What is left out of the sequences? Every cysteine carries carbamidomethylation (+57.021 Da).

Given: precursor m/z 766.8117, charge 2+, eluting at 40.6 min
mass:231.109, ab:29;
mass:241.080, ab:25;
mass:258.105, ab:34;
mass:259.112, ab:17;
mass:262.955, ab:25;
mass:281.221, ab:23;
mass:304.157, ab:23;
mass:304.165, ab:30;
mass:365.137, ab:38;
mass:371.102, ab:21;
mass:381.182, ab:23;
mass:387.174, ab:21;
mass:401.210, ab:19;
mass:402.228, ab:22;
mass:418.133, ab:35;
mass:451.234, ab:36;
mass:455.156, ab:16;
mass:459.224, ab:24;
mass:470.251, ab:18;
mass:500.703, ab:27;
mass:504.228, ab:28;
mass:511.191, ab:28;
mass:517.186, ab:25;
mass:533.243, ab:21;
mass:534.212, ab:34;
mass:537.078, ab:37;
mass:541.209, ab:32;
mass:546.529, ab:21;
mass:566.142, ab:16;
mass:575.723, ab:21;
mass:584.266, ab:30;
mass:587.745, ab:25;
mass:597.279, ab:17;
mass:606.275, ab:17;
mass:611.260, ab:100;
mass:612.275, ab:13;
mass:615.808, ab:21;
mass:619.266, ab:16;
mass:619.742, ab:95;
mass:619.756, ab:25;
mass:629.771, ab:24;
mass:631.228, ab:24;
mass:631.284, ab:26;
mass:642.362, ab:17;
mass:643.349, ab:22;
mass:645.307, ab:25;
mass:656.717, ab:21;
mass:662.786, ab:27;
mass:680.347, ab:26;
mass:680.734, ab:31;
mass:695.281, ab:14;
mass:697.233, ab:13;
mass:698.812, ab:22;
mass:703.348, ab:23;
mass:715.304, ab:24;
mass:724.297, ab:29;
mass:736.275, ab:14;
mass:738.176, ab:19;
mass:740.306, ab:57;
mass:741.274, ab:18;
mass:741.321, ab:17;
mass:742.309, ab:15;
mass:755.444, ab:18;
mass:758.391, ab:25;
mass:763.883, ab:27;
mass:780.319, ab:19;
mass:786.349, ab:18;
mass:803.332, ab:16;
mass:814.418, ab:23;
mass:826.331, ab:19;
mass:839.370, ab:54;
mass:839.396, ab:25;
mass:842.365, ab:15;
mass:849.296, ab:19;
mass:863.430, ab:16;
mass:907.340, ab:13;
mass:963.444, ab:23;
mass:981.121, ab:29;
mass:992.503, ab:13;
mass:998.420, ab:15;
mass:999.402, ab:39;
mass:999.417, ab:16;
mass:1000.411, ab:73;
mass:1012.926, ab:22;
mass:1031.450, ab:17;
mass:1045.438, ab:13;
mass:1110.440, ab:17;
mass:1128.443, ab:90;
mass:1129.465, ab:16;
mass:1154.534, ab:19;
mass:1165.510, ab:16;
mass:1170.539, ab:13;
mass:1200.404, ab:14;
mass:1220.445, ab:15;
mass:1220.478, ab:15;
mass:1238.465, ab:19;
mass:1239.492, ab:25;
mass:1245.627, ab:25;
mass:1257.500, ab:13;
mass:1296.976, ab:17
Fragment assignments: 304.17 (y2+ +ER), 451.23 (y3+ +F), 611.26 (y4+ +C), 740.31 (y5+ +E), 839.37 (y6+ +V), 999.40 (y7+ +C), 1128.44 (y8+ +E), 534.21 (b4+), 1110.44 (y8-H2O+), 1239.49 (y9-NH3+), 619.76 (y9-H2O++), 259.11 (b2-H2O+), 517.19 (b4-NH3+)
Candidates, best first:
  EFQECVECFER: firm
Precursor mass error: +1.1 ppm | Share of listed intensity explained: 22% | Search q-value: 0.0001 | From protein: Tetratricopeptide repeat protein 27 (TTC27, Q6P3X3) | Precursor neutral mass: 1531.609 Da

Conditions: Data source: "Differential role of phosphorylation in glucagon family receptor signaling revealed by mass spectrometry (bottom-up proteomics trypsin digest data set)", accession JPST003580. This sample is of Homo sapiens origin. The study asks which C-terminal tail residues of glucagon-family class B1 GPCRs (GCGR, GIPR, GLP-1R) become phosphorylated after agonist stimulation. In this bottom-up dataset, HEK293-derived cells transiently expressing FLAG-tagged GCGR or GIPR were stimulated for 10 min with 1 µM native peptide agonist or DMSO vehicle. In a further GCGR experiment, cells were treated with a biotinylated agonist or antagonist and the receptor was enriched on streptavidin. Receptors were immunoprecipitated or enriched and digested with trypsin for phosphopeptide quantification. Sample conditions: strain: FreeStyle 293-F; material: cells; treatment: vehicle (DMSO); time: 10 min. Digestion enzyme: trypsin.